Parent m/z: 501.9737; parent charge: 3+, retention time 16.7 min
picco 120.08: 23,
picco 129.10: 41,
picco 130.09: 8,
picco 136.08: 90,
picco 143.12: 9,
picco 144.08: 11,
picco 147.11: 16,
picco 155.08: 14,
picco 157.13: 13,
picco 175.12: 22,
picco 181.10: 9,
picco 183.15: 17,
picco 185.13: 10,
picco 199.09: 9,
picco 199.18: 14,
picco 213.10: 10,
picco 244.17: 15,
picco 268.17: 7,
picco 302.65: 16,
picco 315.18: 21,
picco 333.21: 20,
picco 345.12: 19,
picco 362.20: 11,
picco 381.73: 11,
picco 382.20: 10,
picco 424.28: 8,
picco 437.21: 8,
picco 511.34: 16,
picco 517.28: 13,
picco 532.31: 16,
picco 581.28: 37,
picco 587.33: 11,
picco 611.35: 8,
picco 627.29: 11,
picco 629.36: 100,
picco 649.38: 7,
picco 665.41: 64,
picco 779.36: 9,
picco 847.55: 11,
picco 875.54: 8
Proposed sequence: ILRQPGPLPGLNTK
Match probability: 99%
Mods: none
Elemental formula: C68H118N20O18
Calculated mass: 1502.8933 Da
Share of listed intensity explained: 50%
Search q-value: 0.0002
Source protein: lactoylglutathione lyase (LOC100838011, I1I0X2)
Observed mass: 1502.899 Da
Fragment annotation: y1-H2O = 129.10 | y1-NH3 = 130.09 | y1 = 147.11 | internal PG = 155.08 | a2 = 199.18 | internal GPL = 268.17 | y6++ = 315.18 | b6++ = 333.21 | y3 = 362.20 | b7++ = 381.73 | b4 = 511.34 | y5 = 532.31 | y6-H2O = 611.35 | y6 = 629.36 | b6 = 665.41 | a8 = 847.55 | b8 = 875.54

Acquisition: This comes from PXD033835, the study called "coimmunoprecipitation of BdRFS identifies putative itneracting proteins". Origin (species): Brachypodium distachyon. Sample conditions: material: leaf; health: healthy; extract: co-immunoprecipitation eluate, in-gel trypsin digest. enzyme=trypsin. Acquisition details: instrument Q Exactive HF, fragmentation HCD.